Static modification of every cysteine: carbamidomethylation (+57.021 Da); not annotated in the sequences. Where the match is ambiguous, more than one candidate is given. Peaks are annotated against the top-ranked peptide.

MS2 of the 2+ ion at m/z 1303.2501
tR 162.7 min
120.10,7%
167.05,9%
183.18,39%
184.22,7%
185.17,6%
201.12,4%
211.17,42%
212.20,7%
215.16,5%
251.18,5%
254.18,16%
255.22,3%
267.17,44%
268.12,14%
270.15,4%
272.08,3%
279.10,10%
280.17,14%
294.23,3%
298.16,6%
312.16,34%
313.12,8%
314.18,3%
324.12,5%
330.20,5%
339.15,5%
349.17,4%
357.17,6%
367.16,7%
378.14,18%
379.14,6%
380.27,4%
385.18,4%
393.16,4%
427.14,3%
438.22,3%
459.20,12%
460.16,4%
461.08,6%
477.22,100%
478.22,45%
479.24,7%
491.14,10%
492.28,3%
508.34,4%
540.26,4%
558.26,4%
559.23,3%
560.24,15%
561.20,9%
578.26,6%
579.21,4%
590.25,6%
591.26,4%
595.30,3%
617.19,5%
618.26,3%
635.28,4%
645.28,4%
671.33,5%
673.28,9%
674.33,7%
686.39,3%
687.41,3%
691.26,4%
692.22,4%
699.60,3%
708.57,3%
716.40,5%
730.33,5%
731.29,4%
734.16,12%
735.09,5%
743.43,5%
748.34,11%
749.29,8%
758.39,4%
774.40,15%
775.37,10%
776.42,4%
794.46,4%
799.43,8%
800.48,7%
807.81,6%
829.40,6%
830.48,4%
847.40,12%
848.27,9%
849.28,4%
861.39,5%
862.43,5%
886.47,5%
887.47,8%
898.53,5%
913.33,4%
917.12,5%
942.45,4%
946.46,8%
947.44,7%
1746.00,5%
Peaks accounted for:
y4: 477.22
y2: 267.17
b3: 378.14
b5-H2O: 560.24
y7: 774.40
b8: 847.40
y4-H2O: 459.20
b7: 748.34
b2: 279.10
b4: 491.14
b6-H2O: 673.28
b9: 946.46
immonium F: 120.10
b3 13C: 379.14
b5: 578.26
b8-H2O: 829.40
y5: 590.25
y8: 861.39
b7-H2O: 730.33
a2: 251.18
b6: 691.26
b4 13C: 492.28
Best candidate: DYVISLGVVKPLLSFISPSIPITF
Assignment confidence: 99%
Molecular formula: C127H201N25O33; Precursor error: +1.5 ppm; Matched intensity: 36%; Bonds covered: 13 of 23; From protein: Importin subunit alpha-3 (Kpna4, O35343); Taxon: Mus musculus; Peptide ends: one end was not made by the enzyme

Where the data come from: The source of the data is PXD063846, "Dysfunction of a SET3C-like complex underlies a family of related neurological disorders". Sample origin: Mus musculus. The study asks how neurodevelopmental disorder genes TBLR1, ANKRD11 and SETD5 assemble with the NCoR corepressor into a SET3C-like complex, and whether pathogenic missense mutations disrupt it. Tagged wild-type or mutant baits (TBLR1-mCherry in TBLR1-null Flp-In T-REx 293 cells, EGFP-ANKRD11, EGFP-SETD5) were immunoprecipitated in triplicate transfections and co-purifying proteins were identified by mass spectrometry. Sample details: material: cells; treatment: bait: wild-type EGFP-ANKRD11. The peptides come from proteins digested with trypsin. The fragmentation method was HCD. The fragment scans are low resolution (about ±0.5 m/z).